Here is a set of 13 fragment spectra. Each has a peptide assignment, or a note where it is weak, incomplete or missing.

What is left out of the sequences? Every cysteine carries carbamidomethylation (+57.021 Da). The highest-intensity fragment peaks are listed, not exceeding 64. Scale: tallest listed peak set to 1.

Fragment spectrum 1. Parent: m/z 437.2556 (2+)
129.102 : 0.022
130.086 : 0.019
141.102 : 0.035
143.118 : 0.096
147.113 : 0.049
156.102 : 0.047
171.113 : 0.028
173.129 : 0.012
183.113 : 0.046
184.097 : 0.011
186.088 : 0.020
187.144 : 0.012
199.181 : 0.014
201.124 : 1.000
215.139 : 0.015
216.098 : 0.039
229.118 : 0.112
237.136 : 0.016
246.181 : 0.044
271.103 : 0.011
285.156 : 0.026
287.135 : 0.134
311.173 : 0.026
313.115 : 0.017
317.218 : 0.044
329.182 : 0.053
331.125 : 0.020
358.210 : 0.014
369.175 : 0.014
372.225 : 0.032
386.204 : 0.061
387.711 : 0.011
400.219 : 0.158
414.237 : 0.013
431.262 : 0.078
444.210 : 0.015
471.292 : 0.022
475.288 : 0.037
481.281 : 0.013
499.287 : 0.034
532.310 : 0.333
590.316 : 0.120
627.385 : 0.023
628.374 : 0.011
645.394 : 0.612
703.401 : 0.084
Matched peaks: 129.102 is y1-H2O+; 130.086 is y1-NH3+; 143.118 is int AV-CO; 147.113 is y1+; 171.113 is int AV; 186.088 is int NA; 187.144 is int IT-CO; 201.124 is a2+; 215.139 is int IT; 216.098 is int TN; 229.118 is b2+; 246.181 is y2+; 285.156 is int NAV; 287.135 is int TNA; 311.173 is int ITN-H2O; 317.218 is y3+; 329.182 is int ITN; 386.204 is int TNAV; 400.219 is int ITNA; 414.237 is y4-NH3+; 431.262 is y4+; 532.310 is y5+; 627.385 is y6-H2O+; 645.394 is y6+
First choice: DLITNAVK 95%
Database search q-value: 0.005

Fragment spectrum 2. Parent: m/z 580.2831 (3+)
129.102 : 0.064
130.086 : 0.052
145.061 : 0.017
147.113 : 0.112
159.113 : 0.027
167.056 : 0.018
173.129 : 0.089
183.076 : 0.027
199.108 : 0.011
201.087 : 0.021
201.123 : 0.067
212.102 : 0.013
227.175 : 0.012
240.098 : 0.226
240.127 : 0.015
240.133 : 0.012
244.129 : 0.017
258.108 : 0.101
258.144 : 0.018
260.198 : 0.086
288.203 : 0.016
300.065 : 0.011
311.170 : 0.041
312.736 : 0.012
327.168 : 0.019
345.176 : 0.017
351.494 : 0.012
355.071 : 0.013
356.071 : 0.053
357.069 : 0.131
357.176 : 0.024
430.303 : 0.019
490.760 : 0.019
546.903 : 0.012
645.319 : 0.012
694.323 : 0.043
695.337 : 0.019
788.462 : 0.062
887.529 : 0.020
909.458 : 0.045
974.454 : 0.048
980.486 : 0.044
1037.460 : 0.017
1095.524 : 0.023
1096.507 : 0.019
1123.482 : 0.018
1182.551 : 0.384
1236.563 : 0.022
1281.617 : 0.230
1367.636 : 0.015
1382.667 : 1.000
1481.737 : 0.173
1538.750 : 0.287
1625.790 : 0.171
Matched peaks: no ion series assigned
First choice: no confident match

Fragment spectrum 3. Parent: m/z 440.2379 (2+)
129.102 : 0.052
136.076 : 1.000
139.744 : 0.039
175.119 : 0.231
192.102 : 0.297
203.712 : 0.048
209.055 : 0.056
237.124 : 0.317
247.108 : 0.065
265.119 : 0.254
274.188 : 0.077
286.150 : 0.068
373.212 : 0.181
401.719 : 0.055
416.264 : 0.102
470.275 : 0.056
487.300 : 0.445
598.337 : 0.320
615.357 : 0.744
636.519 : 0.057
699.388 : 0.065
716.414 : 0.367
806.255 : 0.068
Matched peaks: 136.076 is immonium Y; 175.119 is y1+; 237.124 is a2+; 247.108 is b2-H2O+; 265.119 is b2+; 286.150 is y2-NH3+; 416.264 is y3+; 470.275 is y4-NH3+; 487.300 is y4+; 598.337 is y5-NH3+; 615.357 is y5+; 699.388 is y6-NH3+; 716.414 is y6+
First choice: YTQALQR 90%
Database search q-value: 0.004

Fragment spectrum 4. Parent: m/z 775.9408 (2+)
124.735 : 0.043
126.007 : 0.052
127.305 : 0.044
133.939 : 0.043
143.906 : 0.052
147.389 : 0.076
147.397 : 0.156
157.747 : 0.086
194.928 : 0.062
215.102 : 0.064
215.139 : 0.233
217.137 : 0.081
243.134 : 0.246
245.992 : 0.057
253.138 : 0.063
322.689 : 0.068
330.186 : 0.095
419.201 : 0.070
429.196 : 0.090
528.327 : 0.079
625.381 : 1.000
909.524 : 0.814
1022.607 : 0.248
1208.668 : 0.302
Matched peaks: no ion series assigned
First choice: no peptide assigned

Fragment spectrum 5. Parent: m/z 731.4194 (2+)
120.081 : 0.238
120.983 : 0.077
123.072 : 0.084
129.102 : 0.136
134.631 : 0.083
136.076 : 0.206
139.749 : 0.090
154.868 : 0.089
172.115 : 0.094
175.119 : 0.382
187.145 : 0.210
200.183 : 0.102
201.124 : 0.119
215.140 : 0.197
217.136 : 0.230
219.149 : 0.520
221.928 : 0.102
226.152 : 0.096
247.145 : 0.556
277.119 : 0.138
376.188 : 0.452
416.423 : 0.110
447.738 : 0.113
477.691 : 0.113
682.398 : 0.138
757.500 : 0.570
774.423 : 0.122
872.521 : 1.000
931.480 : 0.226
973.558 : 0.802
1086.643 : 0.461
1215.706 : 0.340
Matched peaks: no ion series assigned
First choice: not identified

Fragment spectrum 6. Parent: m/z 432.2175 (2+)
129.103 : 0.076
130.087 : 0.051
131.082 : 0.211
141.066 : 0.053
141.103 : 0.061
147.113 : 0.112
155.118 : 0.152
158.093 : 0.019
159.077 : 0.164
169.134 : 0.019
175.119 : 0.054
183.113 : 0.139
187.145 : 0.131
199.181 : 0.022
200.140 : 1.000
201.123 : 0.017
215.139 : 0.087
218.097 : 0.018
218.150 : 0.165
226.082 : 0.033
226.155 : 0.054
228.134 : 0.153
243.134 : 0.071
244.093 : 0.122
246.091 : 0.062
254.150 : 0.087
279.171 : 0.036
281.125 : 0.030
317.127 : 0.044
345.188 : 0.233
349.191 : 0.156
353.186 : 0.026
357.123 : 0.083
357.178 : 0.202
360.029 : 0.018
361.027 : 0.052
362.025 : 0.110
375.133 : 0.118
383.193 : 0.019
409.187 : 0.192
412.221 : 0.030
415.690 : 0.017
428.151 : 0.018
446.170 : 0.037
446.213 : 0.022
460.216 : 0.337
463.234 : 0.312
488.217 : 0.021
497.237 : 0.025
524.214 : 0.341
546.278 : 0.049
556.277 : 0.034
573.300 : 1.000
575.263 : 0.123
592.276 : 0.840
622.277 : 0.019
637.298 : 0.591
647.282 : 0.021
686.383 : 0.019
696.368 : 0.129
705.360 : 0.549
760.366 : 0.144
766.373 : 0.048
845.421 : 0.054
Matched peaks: 129.103 is y1-H2O+; 130.087 is y1-NH3+; 131.082 is a2+; 141.066 is b2-H2O+; 147.113 is y1+; 159.077 is b2+; 200.140 is y2-H2O+; 201.123 is y2-NH3+; 218.150 is y2+; 254.150 is b3-H2O+; 317.127 is int NMA; 349.191 is y3+; 353.186 is y6++; 357.123 is int ENM-H2O; 357.178 is int IEN; 375.133 is int ENM; 383.193 is b4-H2O+; 446.170 is int ENMA; 463.234 is y4+; 488.217 is int IENM; 497.237 is b5-H2O+; 592.276 is y5+; 705.360 is y6+
First choice: GTIENMAK 98%
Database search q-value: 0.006

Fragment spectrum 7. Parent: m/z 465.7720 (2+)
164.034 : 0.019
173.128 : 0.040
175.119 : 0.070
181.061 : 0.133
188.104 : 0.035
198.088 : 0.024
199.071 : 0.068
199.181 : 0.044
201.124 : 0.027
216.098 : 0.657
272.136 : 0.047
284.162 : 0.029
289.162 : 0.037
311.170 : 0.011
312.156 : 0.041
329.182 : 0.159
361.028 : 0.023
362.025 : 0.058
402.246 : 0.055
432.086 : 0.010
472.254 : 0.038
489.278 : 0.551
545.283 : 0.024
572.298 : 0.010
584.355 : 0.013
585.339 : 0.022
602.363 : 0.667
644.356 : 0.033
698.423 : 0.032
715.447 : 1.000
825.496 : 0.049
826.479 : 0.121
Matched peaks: 173.128 is int IS-CO; 175.119 is y1+; 188.104 is a2+; 198.088 is b2-H2O+; 199.071 is b2-NH3+; 201.124 is int IS; 216.098 is b2+; 272.136 is y2-NH3+; 289.162 is y2+; 311.170 is b3-H2O+; 312.156 is b3-NH3+; 329.182 is b3+; 402.246 is y3+; 472.254 is y4-NH3+; 489.278 is y4+; 584.355 is y5-H2O+; 585.339 is y5-NH3+; 602.363 is y5+; 698.423 is y6-NH3+; 715.447 is y6+; 825.496 is y7-H2O+; 826.479 is y7-NH3+
First choice: SQLISLNR 98%
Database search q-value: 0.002

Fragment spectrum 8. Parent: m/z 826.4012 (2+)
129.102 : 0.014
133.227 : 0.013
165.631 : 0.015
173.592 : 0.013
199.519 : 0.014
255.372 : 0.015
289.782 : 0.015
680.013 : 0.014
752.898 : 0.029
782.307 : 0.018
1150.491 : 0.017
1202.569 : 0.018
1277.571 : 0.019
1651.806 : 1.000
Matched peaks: no ion series assigned
First choice: no reliable match

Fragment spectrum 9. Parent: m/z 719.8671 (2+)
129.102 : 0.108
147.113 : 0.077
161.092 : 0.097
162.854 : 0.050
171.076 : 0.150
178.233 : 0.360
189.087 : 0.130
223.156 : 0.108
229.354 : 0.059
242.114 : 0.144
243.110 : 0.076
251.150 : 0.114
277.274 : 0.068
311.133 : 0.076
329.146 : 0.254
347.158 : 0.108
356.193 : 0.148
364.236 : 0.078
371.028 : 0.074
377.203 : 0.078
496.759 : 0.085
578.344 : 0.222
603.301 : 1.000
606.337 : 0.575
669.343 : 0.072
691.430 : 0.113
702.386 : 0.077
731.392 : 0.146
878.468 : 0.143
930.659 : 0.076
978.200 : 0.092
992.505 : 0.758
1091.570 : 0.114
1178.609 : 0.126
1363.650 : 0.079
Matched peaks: no ion series assigned
First choice: unknown

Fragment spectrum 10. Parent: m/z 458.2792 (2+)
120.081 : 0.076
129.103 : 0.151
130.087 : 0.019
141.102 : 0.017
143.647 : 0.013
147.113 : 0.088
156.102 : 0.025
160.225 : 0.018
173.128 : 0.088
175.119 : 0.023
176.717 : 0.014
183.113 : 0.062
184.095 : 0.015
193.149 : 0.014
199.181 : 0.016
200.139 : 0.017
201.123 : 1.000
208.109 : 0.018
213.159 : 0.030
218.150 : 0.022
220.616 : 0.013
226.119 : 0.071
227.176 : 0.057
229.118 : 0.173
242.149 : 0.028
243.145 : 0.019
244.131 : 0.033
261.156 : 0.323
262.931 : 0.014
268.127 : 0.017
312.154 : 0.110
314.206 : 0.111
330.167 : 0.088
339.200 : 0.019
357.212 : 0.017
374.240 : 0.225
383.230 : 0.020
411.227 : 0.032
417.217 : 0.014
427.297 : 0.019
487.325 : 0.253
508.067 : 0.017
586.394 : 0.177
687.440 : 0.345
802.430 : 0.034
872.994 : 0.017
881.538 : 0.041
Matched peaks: 129.103 is y1-H2O+; 130.087 is y1-NH3+; 147.113 is y1+; 199.181 is int II-CO; 201.123 is a2+; 213.159 is int VI; 227.176 is int II; 229.118 is b2+; 243.145 is y2-H2O+; 244.131 is y2-NH3+; 261.156 is y2+; 312.154 is b3-H2O+; 314.206 is int LTV; 330.167 is b3+; 357.212 is y3-NH3+; 374.240 is y3+; 411.227 is b4-H2O+; 487.325 is y4+; 586.394 is y5+; 687.440 is y6+
First choice: DLTVIINK 95%
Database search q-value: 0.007

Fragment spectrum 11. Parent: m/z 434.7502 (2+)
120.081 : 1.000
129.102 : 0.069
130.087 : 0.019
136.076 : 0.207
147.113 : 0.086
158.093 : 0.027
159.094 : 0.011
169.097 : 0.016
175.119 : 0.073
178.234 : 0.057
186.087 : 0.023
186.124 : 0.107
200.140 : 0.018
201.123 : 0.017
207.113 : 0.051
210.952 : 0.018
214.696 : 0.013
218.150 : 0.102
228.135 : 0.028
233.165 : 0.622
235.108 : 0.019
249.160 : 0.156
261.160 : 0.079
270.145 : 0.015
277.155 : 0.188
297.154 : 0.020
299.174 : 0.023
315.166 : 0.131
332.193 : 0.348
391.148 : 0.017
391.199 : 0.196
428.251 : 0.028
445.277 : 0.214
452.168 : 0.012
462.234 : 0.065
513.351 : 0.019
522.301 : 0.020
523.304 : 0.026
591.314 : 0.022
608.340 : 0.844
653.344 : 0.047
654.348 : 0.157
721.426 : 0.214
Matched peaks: 120.081 is immonium F; 129.102 is y1-H2O+; 130.087 is y1-NH3+; 136.076 is immonium Y; 147.113 is y1+; 158.093 is int NA-CO; 186.087 is int NA; 200.140 is y2-H2O+; 201.123 is y2-NH3+; 218.150 is y2+; 228.135 is int LN; 233.165 is a2+; 249.160 is int LY-CO; 261.160 is b2+; 277.155 is int LY; 315.166 is y3-NH3+; 332.193 is y3+; 391.199 is int YLN; 428.251 is y4-NH3+; 445.277 is y4+; 462.234 is int YLNA; 591.314 is y5-NH3+; 608.340 is y5+; 721.426 is y6+
First choice: FLYLNAK 98%
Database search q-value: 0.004

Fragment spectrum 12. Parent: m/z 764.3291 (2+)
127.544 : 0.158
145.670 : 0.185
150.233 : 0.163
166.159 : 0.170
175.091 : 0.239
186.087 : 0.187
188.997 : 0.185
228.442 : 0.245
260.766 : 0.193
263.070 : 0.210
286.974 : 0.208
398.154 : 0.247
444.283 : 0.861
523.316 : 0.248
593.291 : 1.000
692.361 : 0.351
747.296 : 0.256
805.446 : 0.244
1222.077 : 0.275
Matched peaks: no ion series assigned
First choice: no reliable match

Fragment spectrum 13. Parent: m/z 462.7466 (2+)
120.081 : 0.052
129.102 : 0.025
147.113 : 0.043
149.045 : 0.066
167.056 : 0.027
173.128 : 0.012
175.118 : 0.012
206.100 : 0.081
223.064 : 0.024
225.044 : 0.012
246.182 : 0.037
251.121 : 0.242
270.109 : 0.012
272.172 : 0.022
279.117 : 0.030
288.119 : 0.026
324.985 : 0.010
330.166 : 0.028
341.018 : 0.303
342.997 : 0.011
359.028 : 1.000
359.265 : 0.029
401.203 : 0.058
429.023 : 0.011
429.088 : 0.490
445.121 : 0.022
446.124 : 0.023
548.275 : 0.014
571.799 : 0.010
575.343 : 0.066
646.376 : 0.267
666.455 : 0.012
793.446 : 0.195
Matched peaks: 120.081 is immonium F; 129.102 is y1-H2O+; 147.113 is y1+; 246.182 is y2+; 251.121 is a2+; 270.109 is int ASE-H2O; 279.117 is b2+; 288.119 is int ASE; 330.166 is int SEL; 359.265 is y3+; 401.203 is int ASEL; 575.343 is y5+; 646.376 is y6+; 793.446 is y7+
First choice: MFASELVK 95%
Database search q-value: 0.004

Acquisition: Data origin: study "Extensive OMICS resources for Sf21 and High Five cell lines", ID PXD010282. Organisms in this study: Spodoptera frugiperda and Trichoplusia ni. The sample was digested using trypsin. Fragment peaks have been charge-reduced to 1+ wherever their charge could be determined.